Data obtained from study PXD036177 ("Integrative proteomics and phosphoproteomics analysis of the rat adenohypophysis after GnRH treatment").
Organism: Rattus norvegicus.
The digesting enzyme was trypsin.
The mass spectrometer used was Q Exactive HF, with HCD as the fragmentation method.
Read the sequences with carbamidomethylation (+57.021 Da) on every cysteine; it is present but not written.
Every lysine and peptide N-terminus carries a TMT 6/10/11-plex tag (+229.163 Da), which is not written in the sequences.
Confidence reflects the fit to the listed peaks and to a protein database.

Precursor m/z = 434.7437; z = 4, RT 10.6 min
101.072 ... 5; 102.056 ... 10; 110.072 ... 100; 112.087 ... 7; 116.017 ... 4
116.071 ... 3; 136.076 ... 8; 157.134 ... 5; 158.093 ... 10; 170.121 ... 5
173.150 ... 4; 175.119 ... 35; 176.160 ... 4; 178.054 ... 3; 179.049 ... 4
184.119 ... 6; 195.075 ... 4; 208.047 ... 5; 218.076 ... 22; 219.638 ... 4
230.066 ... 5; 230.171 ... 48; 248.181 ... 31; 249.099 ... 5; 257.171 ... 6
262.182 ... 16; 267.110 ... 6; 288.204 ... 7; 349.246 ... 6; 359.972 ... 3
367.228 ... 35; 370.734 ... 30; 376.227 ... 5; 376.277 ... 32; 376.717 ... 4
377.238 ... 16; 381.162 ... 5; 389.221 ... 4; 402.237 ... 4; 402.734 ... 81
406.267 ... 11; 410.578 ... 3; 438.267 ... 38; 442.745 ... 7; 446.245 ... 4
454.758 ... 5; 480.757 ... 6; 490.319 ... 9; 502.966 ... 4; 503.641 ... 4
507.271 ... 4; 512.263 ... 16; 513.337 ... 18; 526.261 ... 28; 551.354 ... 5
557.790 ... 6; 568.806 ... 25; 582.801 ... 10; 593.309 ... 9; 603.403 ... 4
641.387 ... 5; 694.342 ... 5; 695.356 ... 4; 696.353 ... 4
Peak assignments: 376.277 y1 | 513.337 y2 | 257.171 y2++ | 442.745 y5++ | 507.271 y6++ | 557.790 y7++ | 593.309 y8++ | 367.228 b1 | 184.119 b1++ | 438.267 b2 | 219.638 b2++ | 551.354 b3 | 376.717 y4-NH3++ | 101.072 Q immonium | 102.056 E immonium | 110.072 H immonium | 230.171 tag ion
Possible peptides:
  HAIATEDQQHK (0.99)
Molecular formula: C69[13C]8H124N20[15N]2O23
Precursor mass error: +2.2 ppm
Backbone bonds with an ion: 8 of 10
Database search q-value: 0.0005
Protein match: Serine/threonine-protein kinase mTOR (Mtor, P42346)
Protein positions: 1730-1740
Measured neutral mass: 1734.946 Da
Order not shown by the fragments: D7-Q9